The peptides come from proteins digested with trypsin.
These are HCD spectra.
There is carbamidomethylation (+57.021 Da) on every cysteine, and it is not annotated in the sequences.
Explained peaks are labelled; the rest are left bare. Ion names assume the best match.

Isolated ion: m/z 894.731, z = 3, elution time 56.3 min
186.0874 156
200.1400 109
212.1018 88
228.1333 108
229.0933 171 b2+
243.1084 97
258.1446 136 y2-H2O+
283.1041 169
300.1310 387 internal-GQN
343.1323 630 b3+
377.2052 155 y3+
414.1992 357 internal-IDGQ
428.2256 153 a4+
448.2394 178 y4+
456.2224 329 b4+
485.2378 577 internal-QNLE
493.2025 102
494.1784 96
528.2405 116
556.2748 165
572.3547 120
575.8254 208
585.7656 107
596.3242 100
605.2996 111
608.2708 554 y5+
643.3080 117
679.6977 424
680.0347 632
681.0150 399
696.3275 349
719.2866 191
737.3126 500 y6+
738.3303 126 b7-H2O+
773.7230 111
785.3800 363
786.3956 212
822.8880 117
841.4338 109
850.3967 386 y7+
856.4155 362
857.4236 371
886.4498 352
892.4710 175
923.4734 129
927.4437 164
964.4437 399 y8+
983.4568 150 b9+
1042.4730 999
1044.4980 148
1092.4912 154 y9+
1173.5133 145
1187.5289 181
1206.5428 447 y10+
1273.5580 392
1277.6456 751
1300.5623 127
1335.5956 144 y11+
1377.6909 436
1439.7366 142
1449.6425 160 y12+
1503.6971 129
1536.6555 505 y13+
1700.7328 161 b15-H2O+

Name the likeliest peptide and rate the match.
(+43.01)-GQNIDGQNLYSNENQNLECATEK
Confidence: 99%

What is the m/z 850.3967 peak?
Identity of m/z 850.3967: y7+ - the last 7 residues (LECATEK), charge 1+.

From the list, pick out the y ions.
y3, y4, y5, y6, y7, y8, y9, y10, y11, y12 and y13.